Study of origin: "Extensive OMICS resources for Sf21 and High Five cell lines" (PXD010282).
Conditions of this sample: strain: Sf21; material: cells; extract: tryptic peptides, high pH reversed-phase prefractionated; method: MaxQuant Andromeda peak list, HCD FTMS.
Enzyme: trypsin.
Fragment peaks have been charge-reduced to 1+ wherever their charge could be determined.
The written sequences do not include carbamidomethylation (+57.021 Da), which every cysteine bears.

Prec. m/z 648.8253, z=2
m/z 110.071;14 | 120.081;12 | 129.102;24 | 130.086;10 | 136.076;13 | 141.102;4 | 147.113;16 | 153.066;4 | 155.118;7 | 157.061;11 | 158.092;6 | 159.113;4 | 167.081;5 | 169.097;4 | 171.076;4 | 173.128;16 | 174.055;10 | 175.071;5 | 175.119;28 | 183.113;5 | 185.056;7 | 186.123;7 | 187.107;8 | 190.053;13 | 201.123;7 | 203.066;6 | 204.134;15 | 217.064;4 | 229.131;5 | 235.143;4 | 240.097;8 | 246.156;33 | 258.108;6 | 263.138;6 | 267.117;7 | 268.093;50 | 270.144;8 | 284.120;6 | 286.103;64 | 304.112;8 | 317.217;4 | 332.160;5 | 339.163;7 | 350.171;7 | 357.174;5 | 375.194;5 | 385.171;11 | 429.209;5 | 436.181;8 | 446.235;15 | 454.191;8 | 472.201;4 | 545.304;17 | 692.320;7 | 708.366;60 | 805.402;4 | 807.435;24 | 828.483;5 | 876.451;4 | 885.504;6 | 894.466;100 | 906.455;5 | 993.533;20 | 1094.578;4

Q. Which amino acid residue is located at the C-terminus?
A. R, arginine.

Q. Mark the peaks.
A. y1 at 175.12, y2 at 246.16, y3 at 375.19, y4 at 446.24, y5 at 545.30, y6 at 708.37, y7 at 807.44, y8 at 894.47, y9 at 993.53, y10 at 1094.58, b2 at 203.07, b3 at 304.11, y1-NH3 at 158.09, y2-NH3 at 229.13, y4-NH3 at 429.21, y8-H2O at 876.45, b2-H2O at 185.06, b3-H2O at 286.10, b4-H2O at 385.17, b5-H2O at 472.20, a2 at 175.07, int VS-CO at 159.11, int VS-H2O at 169.10, int TV-CO at 173.13, int TV-H2O at 183.11, int VS at 187.11, int TV at 201.12, int VY-CO at 235.14, int VY at 263.14, int SVY-H2O at 332.16, int SVY at 350.17, Y immonium at 136.08

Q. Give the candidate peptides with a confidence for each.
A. {"DSTVSVYVAEAR": "99%"}

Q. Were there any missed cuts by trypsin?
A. None were missed.

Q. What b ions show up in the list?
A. b2 and b3.

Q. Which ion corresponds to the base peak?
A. The peak at m/z 894.466 is assigned to y8, which represents the last 8 residues (SVYVAEAR), charge 1+.

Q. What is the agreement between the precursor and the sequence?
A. The m/z should be 648.8251 in theory, so the error is +0.2 ppm.